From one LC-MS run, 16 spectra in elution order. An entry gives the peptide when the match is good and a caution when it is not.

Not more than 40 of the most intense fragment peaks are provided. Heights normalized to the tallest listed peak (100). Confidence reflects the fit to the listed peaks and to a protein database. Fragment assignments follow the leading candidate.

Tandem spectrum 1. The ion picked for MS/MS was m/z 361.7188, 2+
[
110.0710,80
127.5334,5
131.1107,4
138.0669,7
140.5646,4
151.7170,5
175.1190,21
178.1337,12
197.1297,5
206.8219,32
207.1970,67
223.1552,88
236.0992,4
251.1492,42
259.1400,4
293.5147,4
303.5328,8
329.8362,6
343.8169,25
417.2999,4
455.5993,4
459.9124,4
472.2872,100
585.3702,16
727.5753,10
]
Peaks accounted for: no assignments
Top hit: no reliable match

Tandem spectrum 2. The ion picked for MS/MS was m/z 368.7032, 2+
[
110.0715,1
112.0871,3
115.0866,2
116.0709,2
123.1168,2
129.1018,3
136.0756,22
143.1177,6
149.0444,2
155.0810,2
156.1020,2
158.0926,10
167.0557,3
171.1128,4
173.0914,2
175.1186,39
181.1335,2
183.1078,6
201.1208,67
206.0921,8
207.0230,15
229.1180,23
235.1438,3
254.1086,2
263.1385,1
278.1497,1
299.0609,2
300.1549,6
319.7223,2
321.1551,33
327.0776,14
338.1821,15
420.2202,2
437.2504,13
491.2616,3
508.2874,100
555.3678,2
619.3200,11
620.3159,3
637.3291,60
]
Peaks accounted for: no assignments
Top hit: not identified

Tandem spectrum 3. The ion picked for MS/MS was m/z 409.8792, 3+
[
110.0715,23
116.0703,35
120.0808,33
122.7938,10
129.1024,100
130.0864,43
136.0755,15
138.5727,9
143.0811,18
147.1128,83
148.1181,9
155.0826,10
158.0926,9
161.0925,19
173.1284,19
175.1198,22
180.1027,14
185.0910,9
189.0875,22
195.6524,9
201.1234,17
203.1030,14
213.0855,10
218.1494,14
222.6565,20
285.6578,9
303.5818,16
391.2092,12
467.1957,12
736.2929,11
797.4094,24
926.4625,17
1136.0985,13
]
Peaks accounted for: y1 at 147.1128; y2 at 218.1494; y7 at 797.4094; y8 at 926.4625; b2 at 201.1234; y1-H2O at 129.1024; y1-NH3 at 130.0864; a2 at 173.1284; imm H at 110.0715; y1 iso1 at 148.1181
Top hit: ISTEEAHELAK
Confidence: probable, 90%

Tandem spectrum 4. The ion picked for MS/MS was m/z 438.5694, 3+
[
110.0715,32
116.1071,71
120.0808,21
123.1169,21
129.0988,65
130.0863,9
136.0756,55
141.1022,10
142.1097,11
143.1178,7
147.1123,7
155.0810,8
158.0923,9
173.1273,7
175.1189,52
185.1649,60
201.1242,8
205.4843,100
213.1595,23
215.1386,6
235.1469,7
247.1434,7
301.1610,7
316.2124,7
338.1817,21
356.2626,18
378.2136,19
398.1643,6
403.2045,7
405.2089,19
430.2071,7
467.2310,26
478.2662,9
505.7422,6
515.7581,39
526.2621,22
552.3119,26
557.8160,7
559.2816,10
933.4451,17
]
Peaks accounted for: no assignments
Top hit: none found

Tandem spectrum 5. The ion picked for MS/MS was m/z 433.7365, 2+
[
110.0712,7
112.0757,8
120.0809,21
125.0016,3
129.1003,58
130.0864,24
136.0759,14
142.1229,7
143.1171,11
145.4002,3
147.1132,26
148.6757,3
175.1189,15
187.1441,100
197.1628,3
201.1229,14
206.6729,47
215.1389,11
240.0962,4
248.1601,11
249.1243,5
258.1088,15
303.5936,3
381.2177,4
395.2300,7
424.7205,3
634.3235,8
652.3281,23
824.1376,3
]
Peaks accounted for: y1 at 147.1132; y2 at 248.1601; y3 at 395.2300; y5 at 652.3281; b2 at 215.1389; y1-NH3 at 130.0864; y5-H2O at 634.3235; a2 at 187.1441; internal-EQ-H2O at 240.0962; internal-FT at 249.1243; internal-EQ at 258.1088; imm F at 120.0809
Top hit: TIEQFTK
Confidence: likely, 75%

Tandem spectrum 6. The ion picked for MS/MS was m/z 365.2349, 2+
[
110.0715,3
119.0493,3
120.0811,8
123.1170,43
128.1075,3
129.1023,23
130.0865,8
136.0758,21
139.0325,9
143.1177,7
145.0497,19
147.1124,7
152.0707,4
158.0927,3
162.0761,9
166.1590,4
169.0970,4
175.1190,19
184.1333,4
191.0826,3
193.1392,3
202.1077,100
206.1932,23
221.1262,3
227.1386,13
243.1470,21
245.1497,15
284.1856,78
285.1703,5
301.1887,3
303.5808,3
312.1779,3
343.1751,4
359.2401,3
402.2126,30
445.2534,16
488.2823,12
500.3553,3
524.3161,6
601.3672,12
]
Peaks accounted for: no assignments
Top hit: unidentified

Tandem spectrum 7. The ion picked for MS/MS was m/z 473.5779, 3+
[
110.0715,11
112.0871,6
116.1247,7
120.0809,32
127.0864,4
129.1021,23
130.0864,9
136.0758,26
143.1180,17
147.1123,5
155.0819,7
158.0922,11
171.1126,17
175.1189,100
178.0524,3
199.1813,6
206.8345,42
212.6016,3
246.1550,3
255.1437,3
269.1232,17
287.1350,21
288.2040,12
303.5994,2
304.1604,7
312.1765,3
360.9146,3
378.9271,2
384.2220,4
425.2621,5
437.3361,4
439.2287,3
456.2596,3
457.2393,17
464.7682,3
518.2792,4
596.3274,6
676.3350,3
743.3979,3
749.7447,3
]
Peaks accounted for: no assignments
Top hit: none found

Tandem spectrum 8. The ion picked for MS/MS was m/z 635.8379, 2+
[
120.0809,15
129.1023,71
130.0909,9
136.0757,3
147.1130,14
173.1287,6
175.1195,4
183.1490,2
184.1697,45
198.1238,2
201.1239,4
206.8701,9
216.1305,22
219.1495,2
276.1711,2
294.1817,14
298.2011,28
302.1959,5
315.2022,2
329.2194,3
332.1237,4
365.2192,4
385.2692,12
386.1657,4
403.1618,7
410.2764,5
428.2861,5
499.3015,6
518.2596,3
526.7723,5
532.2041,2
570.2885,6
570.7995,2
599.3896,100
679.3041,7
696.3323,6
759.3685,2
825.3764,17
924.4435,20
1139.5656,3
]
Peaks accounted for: no assignments
Top hit: unidentified

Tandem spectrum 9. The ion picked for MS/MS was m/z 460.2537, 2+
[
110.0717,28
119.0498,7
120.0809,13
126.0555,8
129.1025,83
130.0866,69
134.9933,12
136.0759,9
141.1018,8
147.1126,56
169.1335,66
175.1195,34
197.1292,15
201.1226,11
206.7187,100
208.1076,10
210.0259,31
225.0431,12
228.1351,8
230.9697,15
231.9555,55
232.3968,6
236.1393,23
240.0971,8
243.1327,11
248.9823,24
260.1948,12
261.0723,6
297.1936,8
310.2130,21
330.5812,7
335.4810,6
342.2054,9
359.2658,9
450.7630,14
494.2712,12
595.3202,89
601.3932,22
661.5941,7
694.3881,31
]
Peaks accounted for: no assignments
Top hit: unassigned

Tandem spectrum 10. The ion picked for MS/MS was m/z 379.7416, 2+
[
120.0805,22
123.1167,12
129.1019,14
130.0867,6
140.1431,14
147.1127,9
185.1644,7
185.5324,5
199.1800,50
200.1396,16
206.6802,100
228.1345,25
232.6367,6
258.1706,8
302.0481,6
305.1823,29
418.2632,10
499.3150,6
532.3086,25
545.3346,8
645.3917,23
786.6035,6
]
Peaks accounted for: no assignments
Top hit: unassigned

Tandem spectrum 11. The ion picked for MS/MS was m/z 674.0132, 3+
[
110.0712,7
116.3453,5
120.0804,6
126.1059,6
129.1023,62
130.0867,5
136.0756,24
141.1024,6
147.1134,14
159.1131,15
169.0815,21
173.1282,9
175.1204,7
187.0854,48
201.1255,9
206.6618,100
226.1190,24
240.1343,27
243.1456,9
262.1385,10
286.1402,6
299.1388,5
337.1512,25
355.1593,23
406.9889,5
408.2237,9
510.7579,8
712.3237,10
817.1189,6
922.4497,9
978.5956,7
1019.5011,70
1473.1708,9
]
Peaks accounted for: y1 at 147.1134; y2 at 262.1385; y6 at 712.3237; y8 at 922.4497; y9 at 1019.5011; b3 at 286.1402; y1-H2O at 129.1023; y1-NH3 at 130.0867; b4-H2O at 355.1593; imm Y at 136.0756
Top hit: EGVSVVTSNKPPIAESYDK
Confidence: probable, 90%

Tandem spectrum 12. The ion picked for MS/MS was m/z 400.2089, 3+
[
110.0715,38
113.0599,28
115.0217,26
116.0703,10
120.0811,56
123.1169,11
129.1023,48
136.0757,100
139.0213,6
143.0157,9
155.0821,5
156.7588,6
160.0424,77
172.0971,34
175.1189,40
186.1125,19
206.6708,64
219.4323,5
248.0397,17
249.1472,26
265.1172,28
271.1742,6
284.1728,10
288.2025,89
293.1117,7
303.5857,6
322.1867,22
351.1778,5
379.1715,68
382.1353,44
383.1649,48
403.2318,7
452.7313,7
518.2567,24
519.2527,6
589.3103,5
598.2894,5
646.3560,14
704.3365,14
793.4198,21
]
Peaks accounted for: y1 at 175.1189; y2 at 288.2025; y3 at 403.2318; y4 at 518.2567; y5 at 646.3560; y6 at 793.4198; y2-NH3 at 271.1742; y7-H2O++ at 452.7313; imm F at 120.0811; imm Y at 136.0757
Top hit: LYEFKDDLR
Confidence: confident, 98%

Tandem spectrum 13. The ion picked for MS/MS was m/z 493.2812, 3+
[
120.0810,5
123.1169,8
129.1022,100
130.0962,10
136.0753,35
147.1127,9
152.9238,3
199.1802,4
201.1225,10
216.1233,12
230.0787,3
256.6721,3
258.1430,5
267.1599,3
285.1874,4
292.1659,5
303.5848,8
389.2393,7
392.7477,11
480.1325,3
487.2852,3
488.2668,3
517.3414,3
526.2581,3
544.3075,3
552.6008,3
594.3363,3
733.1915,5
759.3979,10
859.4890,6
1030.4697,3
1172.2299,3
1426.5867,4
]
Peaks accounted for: y1 at 147.1127; y3 at 389.2393; y7 at 859.4890; y9++ at 544.3075; b2 at 292.1659; y1-H2O at 129.1022; y2-H2O at 258.1430; imm Y at 136.0753
Top hit: YKVDIDNIKLEK
Confidence: probable, 95%

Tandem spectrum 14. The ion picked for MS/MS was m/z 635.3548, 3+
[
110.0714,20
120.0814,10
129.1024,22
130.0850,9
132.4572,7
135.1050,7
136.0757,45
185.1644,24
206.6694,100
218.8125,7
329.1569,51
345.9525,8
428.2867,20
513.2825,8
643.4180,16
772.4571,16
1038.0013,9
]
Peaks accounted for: y4 at 428.2867; y6 at 643.4180; y7 at 772.4571; b4 at 513.2825; y1-H2O at 129.1024; y1-NH3 at 130.0850; a2 at 185.1644; imm H at 110.0714; imm Y at 136.0757
Top hit: IVYHTIEYIESKPALK
Confidence: probable, 90%

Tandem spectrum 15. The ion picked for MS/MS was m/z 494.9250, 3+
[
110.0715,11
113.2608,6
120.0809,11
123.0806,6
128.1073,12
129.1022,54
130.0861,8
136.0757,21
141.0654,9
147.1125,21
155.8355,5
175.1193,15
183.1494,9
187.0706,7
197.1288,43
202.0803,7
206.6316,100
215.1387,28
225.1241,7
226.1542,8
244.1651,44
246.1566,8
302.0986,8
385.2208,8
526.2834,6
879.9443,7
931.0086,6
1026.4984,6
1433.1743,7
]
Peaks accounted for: no assignments
Top hit: no reliable match

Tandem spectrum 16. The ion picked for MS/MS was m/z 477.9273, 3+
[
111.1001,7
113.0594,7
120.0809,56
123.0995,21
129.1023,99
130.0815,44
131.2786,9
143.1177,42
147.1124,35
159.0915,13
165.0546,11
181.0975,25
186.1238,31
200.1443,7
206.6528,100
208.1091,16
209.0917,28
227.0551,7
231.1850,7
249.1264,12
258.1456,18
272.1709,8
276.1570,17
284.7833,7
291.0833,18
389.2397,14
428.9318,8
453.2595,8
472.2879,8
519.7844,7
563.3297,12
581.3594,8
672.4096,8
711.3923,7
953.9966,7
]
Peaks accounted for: no assignments
Top hit: no reliable match

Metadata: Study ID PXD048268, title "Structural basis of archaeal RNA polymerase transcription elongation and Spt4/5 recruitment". Source species: Pyrococcus furiosus. Structure-function study of archaeal RNA polymerase and Spt4/5 in Pyrococcus furiosus. Affinity purification-mass spectrometry compared His-tagged RNA polymerase (rpoD-tagged strain) pulldowns with a His-tag-only control strain to identify interacting proteins, four replicates each. His-tag pulldown on MagneHis beads from lysed cells, acetone precipitation, SDS-PAGE with 23 gel slices, in-gel trypsin digestion, C18 nanoLC, Q Exactive HF DDA Top30; Mascot-merged results per lane. Recorded for this sample: material: His-tag affinity eluate from cell lysate; genotype: His-tagged rpoD (RNA polymerase subunit D); treatment: pulldown bait: His-tagged RNA polymerase; time: 12 hours growth; medium: half-strength SME with yeast extract, peptone, pyruvate; setting: 95 °C, anaerobic. The protease here was trypsin. Analysis was carried out on Q Exactive HF.